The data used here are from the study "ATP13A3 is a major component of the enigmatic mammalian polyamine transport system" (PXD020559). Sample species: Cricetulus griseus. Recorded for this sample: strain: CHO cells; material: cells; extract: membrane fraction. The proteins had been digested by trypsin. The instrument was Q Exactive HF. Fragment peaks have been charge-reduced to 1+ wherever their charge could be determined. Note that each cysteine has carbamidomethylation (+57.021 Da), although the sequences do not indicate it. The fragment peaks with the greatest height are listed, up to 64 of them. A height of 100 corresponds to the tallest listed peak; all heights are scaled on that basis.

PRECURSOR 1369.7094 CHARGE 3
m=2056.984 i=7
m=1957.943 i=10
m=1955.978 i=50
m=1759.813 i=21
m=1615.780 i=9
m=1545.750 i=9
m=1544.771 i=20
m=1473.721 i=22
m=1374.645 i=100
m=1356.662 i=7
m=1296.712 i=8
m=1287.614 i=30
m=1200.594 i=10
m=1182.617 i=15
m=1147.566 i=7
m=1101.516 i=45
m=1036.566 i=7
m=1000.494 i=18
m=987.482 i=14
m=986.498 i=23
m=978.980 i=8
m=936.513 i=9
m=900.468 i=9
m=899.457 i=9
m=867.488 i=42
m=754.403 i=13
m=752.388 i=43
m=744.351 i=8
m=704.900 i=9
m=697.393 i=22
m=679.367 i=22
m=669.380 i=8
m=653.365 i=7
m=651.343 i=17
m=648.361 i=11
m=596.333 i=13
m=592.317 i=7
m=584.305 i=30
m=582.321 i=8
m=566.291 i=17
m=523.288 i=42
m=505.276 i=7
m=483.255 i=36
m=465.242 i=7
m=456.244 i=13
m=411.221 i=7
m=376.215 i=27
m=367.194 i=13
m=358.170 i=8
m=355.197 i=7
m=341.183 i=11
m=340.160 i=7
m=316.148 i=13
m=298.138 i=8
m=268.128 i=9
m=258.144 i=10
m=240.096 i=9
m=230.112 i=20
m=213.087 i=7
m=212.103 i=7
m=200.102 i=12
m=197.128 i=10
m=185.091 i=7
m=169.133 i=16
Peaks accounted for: {"376.215": "y3", "523.288": "y4", "651.343": "y5", "752.388": "y6", "899.457": "y7", "986.498": "y8", "1101.516": "y9", "1200.594": "y10", "1287.614": "y11", "1374.645": "y12", "1473.721": "y13", "1544.771": "y14", "1615.780": "y15", "1759.813": "y17", "1955.978": "y19", "2056.984": "y20", "456.244": "b5", "584.305": "b6", "697.393": "b7", "754.403": "b8", "867.488": "b9", "1182.617": "b12", "505.276": "y4-H2O", "1356.662": "y12-H2O", "268.128": "b3-H2O", "367.194": "b4-H2O", "566.291": "b6-H2O", "679.367": "b7-H2O", "936.513": "b10-H2O", "1036.566": "b11-NH3", "258.144": "a3", "669.380": "a7", "169.133": "PV-CO internal", "185.091": "PS internal", "197.128": "PV internal", "200.102": "AQ internal", "212.103": "QT-H2O internal", "230.112": "QT internal", "298.138": "SVE-H2O internal", "316.148": "SVE internal", "340.160": "QQT-H2O internal", "341.183": "PVGS internal", "355.197": "PSVA internal", "358.170": "QQT internal", "483.255": "PSVAQ internal", "596.333": "PSVAQI internal", "900.468": "y7 M+1", "1545.750": "y14 M+1"}
Best hit: TPSVAQIGISVELLDSLAQQTPVGSAAVSSVDSFTQFTQK
Probability: 99%
Molecular formula: C180H292N46O63; Calculated mass: 4106.1059 Da; Share of listed intensity explained: 86%; Bond coverage: 22 of 39; Source protein: Protein Hikeshi (Hikeshi, G3HXS2); Location: 105-144; Residues the ladder does not order: T1-A5, S10-E12, L13-Q20, P22-V23, G24-S25, T38-K40